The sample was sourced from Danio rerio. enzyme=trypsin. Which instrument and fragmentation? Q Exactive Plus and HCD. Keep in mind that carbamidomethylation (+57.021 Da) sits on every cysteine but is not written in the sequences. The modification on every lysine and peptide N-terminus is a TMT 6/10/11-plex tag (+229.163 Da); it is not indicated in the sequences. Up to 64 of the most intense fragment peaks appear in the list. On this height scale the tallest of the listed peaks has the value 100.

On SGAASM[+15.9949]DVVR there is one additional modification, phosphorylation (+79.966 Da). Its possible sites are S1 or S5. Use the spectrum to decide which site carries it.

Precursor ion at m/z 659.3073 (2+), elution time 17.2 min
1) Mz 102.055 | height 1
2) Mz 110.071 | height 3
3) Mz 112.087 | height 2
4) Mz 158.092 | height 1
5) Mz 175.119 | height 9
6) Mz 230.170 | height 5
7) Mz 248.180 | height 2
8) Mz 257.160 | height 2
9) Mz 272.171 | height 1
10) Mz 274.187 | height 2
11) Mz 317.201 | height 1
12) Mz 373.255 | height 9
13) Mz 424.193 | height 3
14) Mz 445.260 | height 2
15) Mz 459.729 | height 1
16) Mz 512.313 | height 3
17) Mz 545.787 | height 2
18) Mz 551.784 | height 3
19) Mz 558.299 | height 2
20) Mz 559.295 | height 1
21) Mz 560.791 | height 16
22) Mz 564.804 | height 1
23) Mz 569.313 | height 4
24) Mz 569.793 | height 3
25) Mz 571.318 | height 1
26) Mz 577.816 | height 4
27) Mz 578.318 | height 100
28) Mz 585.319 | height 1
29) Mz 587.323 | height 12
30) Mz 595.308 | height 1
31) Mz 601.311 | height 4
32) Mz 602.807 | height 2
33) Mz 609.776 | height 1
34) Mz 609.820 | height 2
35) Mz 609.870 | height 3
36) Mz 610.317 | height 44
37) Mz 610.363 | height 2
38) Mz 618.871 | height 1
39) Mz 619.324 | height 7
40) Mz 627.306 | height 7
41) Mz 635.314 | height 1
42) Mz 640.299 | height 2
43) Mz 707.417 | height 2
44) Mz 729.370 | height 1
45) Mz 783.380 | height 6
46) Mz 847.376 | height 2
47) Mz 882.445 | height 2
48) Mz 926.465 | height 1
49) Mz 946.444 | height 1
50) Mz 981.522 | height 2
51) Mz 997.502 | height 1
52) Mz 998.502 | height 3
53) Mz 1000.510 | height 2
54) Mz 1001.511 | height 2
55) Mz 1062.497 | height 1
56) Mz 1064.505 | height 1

The modification must be on S5, not on S1, to fit b_1+ at 317.201 and b_3+ at 445.260. The peptide is SGAAS[+79.9663]M[+15.9949]DVVR, with the modification on S5.

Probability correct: 99%
Ions assigned: prec-H3PO4++ (610.317), y_3+ (373.255), y_1+ (175.119), prec-CH4SO++ (627.306), whole tag (230.170), b_7-H3PO4+ (847.376), y_2-NH3+ (257.160), Imm-R-NH3 (112.087), y_2+ (274.187), b_3+ (445.260), b_5-H3PO4+ (585.319), y_1-NH3+ (158.092), b_1+ (317.201), b_8-H3PO4+ (946.444), y_5+ (635.314), y_5-CH4SO+ (571.318)